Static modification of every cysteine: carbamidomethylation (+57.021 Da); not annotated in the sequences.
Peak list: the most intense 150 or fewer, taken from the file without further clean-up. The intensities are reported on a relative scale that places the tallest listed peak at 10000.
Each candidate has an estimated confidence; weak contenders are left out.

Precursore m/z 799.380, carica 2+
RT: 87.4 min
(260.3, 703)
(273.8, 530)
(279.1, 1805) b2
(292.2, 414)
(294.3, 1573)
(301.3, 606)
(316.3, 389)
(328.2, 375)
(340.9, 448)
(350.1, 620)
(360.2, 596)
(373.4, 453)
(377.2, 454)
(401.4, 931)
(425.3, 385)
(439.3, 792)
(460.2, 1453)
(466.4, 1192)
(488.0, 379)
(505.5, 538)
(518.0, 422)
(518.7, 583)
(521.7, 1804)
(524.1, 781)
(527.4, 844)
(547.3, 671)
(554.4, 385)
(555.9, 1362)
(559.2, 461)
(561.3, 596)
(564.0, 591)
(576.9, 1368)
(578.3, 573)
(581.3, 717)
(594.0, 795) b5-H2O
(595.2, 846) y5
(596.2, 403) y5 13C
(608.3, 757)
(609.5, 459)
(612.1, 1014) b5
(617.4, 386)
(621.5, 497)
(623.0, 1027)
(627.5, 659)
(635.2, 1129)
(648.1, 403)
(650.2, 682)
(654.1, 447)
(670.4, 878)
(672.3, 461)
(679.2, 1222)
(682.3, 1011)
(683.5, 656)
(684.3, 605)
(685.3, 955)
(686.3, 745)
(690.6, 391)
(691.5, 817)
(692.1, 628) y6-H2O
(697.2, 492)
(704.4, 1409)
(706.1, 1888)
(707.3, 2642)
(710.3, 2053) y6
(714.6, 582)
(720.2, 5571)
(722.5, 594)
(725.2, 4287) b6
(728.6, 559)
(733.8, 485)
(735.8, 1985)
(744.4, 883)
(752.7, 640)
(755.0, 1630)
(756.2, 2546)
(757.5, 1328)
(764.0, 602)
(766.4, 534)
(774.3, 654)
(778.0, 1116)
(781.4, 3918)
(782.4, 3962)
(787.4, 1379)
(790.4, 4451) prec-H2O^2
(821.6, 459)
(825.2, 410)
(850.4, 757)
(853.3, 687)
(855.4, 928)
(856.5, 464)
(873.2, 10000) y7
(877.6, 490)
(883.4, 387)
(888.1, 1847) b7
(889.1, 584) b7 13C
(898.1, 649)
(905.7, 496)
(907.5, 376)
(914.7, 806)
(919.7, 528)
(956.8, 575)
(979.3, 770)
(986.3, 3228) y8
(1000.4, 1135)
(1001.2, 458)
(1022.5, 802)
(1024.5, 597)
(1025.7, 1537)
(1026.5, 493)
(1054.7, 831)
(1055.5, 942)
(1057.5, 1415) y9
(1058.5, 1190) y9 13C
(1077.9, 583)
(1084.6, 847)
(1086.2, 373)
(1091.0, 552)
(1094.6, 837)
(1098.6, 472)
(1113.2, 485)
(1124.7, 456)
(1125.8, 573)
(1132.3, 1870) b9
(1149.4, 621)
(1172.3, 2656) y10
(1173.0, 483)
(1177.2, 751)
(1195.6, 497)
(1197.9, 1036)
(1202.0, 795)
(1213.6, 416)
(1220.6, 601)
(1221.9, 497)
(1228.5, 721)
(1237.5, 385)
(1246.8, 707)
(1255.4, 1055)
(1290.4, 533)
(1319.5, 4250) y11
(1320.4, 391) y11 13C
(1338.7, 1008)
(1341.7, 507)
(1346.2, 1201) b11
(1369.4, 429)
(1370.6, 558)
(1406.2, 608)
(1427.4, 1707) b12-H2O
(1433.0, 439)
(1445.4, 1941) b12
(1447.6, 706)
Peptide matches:
* MFFDALYDEDVVK[Label:13C(6)] (prob. 99%)
Theoretical neutral mass: 1596.7477 Da
Explained intensity: 31%
Cleavages seen: 10 of 12
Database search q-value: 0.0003
Organism: Mus musculus
Measured neutral mass: 1596.745 Da

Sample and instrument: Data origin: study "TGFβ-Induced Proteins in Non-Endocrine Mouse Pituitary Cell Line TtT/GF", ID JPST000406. The sample was taken from Mus musculus. Conditions of this sample: strain: TtT/GF; material: cultured cells; silac mix: vehicle (light) and TGFβ (heavy); fraction: fraction 2. Enzyme used for proteolysis: trypsin. Acquisition was done on LTQ Orbitrap. The fragment scans are low resolution (about ±0.5 m/z).